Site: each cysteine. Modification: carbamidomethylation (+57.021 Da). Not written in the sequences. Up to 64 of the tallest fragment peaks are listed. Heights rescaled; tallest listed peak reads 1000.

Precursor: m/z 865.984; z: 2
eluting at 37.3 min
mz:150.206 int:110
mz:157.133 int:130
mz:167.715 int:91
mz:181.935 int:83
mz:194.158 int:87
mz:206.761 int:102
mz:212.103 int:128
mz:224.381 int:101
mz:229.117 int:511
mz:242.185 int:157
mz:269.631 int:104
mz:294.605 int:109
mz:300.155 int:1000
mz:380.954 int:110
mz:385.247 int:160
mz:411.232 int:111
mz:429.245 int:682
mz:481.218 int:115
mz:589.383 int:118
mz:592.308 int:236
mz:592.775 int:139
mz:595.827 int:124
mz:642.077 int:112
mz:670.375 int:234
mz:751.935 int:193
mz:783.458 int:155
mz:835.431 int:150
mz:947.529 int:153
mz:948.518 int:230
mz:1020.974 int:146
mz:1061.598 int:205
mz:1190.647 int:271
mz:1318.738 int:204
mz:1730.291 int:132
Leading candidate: LDAIKEILKN(deam)YPNAK - 95%
Modifications: deamidation on N10
Elemental formula: C79H131N19O24
Monoisotopic mass: 1729.9614 Da
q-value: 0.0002
Identified fragments: internal PN (212.10), b2+ (229.12), internal IK (242.19), b3+ (300.16), y4-H2O+ (411.23), y4+ (429.25), y5+ (592.31), y10++ (595.83), b6+ (670.38), y13++ (751.94), b7+ (783.46), y7+ (835.43), y8+ (948.52), y9+ (1061.60), y10+ (1190.65), y11+ (1318.74)

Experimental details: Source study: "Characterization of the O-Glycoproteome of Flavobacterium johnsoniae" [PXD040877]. The sample analysed here came from Flavobacterium johnsoniae UW101. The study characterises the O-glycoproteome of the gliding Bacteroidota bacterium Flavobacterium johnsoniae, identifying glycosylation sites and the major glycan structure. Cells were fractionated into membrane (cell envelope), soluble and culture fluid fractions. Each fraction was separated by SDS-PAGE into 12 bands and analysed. Conditions of this sample: strain: UW101; extract: SDS-PAGE gel bands, trypsin digest. Proteolytic enzyme: trypsin. The instrument in this experiment was Orbitrap Fusion Lumos.